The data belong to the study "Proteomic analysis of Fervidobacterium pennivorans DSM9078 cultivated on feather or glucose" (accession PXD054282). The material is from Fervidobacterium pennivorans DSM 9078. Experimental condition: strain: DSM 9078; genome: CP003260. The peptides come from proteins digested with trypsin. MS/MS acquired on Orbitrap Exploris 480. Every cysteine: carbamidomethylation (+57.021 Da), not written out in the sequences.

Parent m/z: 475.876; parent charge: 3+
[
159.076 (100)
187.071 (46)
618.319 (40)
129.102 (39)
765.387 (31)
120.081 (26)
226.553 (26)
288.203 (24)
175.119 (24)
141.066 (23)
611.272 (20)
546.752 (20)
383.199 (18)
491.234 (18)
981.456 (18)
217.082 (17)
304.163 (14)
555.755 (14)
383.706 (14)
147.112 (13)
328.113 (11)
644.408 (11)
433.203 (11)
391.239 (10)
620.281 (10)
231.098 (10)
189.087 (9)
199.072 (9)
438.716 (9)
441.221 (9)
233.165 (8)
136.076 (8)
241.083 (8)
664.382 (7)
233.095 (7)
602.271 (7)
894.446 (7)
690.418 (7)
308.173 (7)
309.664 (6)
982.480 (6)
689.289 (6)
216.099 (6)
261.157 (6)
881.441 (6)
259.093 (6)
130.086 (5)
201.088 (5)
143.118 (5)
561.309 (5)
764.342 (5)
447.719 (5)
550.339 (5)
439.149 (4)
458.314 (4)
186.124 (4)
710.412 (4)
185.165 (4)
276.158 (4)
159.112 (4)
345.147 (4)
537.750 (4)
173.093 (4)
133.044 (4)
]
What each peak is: a2 159.076; b2 187.071; y5 618.319; y6 765.387; imm(F) 120.081; y1 175.119; y10-H2O^2 611.272; y9-H2O^2 546.752; y6^2 383.199; y8^2 491.234; y8 981.456; internal ES 217.082; y2 304.163; y9^2 555.755; y3 433.203; y10^2 620.281; internal EE-CO 231.098; internal ES-CO 189.087; internal ES-H2O 199.072; y7-H2O^2 438.716; internal EE-H2O 241.083; y5^2 309.664; internal EE 259.093; internal AE 201.088; y7^2 447.719; internal GK 186.124; internal AE-CO 173.093
Candidate: DAEESEFGKEER
Chance of being right: 99%
PTMs: none; Chemical formula: C58H88N16O26; Explained intensity: 61%; Bonds covered: 9 of 11; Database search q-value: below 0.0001; Protein match: Leucine--tRNA ligase (leuS, H9U9L7); Species: Fervidobacterium pennivorans; Cleavage: one end was not made by the enzyme; Order not shown by the fragments: D1-A2, G8-K9